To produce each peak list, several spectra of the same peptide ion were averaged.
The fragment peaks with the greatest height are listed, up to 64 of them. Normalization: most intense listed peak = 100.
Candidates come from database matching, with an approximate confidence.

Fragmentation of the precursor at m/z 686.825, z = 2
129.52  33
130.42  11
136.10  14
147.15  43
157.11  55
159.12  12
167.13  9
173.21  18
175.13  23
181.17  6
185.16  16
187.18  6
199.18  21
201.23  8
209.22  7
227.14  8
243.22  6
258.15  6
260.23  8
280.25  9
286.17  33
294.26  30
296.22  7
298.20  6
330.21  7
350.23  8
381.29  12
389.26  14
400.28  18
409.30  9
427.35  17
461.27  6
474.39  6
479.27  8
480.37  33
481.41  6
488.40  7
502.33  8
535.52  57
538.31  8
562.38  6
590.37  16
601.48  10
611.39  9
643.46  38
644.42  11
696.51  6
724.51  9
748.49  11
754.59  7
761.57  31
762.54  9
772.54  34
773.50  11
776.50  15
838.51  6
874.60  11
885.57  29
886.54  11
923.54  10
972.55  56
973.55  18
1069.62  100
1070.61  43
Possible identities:
1) SSEPSLEYWFK - very high, 99%
Elemental formula: C65H89N13O20
Share of listed intensity explained: 60%
Bonds covered: 8 of 10
Residues the ladder does not order: F10-K11
Peaks accounted for:
294.26	y2 +FK
480.37	y3 +W
643.46	y4 +Y
772.54	y5 +E
885.57	y6 +L
972.55	y7 +S
1069.62	y8 +P
535.52	y8++
175.13	b2 +SS
488.40	b5 +EPS
601.48	b6 +L
157.11	b2-H2O
286.17	b3-H2O
147.15	y1 or a2
136.10	imm(Y)
159.12	imm(W)
481.41	y3 isotope
644.42	y4 isotope
773.50	y5 isotope
886.54	y6 isotope
973.55	y7 isotope
1070.61	y8 isotope

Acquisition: The sample material stems from Zea mays. For these spectra the fragmentation method was HCD. Expect fragment mass errors of up to 0.5 m/z.